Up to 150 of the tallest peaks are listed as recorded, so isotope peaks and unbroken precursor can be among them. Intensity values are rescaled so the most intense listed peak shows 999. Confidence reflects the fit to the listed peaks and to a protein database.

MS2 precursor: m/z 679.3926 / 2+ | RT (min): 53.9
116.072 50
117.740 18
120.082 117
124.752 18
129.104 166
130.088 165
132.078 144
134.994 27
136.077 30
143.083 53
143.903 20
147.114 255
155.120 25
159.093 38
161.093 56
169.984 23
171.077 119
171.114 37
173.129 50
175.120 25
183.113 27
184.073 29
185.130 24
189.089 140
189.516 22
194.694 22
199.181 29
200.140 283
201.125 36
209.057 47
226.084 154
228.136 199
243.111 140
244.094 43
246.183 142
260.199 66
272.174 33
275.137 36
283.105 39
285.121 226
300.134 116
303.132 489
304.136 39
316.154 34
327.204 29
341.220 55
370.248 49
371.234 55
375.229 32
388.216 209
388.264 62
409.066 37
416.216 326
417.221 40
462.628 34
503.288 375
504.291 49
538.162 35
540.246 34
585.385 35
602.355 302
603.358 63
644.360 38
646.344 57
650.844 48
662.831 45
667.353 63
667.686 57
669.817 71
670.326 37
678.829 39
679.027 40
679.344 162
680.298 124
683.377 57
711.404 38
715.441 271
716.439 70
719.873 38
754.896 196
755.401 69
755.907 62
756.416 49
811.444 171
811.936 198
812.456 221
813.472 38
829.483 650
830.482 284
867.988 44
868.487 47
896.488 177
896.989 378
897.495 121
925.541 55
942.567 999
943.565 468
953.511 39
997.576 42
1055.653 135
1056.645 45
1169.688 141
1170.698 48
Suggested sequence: STNILNLVDQLK
Probability: 0.99
Calculated monoisotopic mass: 1356.7613 Da; Bonds covered: 9 of 11; Source protein: Non-structural maintenance of chromosomes element 1 homolog (NSMCE1, Q8WV22); Measured neutral mass: 1356.771 Da; Residues the ladder does not order: S1-T2, D9-Q10
Peak assignments:
* 147.11 = y1
* 260.20 = y2
* 503.29 = y4
* 602.36 = y5
* 715.44 = y6
* 829.48 = y7
* 942.57 = y8
* 1055.65 = y9
* 1169.69 = y10
* 189.09 = b2
* 303.13 = b3
* 416.22 = b4
* 129.10 = y1-H2O
* 130.09 = y1-NH3
* 370.25 = y3-H2O
* 371.23 = y3-NH3
* 812.46 = y7-NH3
* 925.54 = y8-NH3
* 171.08 = b2-H2O
* 285.12 = b3-H2O
* 161.09 = a2
* 275.14 = a3
* 200.14 = int NI-CO
* 228.14 = int NI
* 244.09 = int DQ
* 327.20 = int NLV
* 341.22 = int NIL
* 304.14 = b3 iso1
* 417.22 = b4 iso1
* 504.29 = y4 iso1
* 603.36 = y5 iso1
* 716.44 = y6 iso1
* 830.48 = y7 iso1
* 943.57 = y8 iso1
* 1170.70 = y10 iso1

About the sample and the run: Sample from Homo sapiens. Fragmentation method: HCD.